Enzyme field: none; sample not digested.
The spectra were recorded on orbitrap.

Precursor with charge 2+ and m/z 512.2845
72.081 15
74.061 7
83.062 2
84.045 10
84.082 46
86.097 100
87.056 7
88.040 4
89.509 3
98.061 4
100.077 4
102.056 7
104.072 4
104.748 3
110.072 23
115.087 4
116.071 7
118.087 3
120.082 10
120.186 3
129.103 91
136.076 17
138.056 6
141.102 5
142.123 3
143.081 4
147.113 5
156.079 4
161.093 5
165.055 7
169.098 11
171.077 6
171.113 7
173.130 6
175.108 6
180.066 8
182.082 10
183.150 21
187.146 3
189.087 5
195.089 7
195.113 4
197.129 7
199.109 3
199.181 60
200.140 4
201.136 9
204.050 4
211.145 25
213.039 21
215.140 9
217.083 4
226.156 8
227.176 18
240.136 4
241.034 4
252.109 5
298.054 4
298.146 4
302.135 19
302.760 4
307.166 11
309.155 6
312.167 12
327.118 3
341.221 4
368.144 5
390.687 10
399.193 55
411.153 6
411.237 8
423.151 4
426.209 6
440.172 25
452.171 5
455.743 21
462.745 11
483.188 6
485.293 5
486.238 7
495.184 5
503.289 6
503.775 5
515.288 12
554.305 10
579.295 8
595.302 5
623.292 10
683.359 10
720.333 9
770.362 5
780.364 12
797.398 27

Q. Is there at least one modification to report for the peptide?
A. No reportable modification.

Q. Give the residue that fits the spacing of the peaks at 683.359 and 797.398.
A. Taking the difference yields 114.039, in agreement with asparagine (N), residue mass 114.043.

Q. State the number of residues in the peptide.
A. Residues: 9.

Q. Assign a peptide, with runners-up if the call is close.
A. LLNEKNHGV - 0.99

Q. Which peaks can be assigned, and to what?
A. 86.10 = Imm-L/I; 199.18 = a2; 399.19 = y7^2+; 84.08 = Imm-K-NH3; 797.40 = y7; 110.07 = Imm-H; 455.74 = y8^2+; 227.18 = b2; 72.08 = Imm-V; 780.36 = y7-NH3; 312.17 = y3; 390.69 = y7-NH3^2+; 554.31 = y5; 84.05 = Imm-E-H2O; 683.36 = y6; 102.06 = Imm-E; 87.06 = Imm-N; 175.11 = y2; 426.21 = y4; 503.78 = prec-NH3^2+; 341.22 = b3; 100.08 = y1-H2O; 118.09 = y1

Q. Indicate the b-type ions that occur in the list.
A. b2 and b3.

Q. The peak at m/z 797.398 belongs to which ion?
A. The signal at m/z 797.398 corresponds to y7, namely the last 7 residues (NEKNHGV), charge 1+.